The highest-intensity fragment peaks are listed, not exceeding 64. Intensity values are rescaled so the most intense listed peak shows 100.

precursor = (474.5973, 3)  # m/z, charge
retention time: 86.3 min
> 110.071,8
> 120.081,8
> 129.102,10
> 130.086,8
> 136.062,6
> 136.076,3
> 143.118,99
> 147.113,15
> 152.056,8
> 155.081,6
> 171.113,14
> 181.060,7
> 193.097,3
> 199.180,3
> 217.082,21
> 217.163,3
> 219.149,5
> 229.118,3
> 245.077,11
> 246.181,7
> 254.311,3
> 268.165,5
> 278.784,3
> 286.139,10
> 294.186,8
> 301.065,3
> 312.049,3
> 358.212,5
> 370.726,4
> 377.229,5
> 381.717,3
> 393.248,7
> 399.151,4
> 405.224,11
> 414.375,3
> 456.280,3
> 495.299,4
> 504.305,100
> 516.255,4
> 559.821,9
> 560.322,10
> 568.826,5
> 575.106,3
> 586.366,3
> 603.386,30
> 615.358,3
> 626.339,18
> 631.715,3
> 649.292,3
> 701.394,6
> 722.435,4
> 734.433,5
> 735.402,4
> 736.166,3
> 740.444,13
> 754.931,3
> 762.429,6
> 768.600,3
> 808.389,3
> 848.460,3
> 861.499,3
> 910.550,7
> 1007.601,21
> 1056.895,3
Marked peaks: 147.113 y1, 246.181 y2, 393.248 y3, 603.386 y5, 740.444 y6, 370.726 y6(2+), 910.550 y8, 1007.601 y9, 504.305 y9(2+), 568.826 y10(2+), 626.339 y11(2+), 171.113 b2, 286.139 b3, 129.102 y1-H2O, 130.086 y1-NH3, 559.821 y10-H2O(2+), 143.118 a2, 155.081 int PG, 217.082 int DE-CO, 229.118 int LD, 245.077 int DE, 268.165 int PGL, 358.212 int PLF, 399.151 int DEPG, 405.224 int PGLH, 615.358 int PGLHPL, 110.071 imm. H, 120.081 imm. F, 560.322 y10-H2O(2+) iso1
Likeliest peptide: GLDEPGLHPLFVK
Chance of being right: 0.99
Calculated mass: 1420.7715 Da | Matched intensity: 78% | Bonds covered: 9 of 12 | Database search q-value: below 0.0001 | Protein: MI domain-containing protein (CHLRE_09g415800v5, A0A2K3DG12) | Position in protein: 487-499 | Organism: Chlamydomonas reinhardtii | Neutral mass: 1420.770 Da | Order not fixed by the main ion series: G1-L2, G6-L7, P9-L10

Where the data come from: Organism of origin: Chlamydomonas reinhardtii. Experimental condition: material: soluble secretome of mating gametes; extract: SDS-PAGE gel slice, tryptic digest. Proteins were digested with trypsin. The spectra were recorded on Orbitrap Fusion.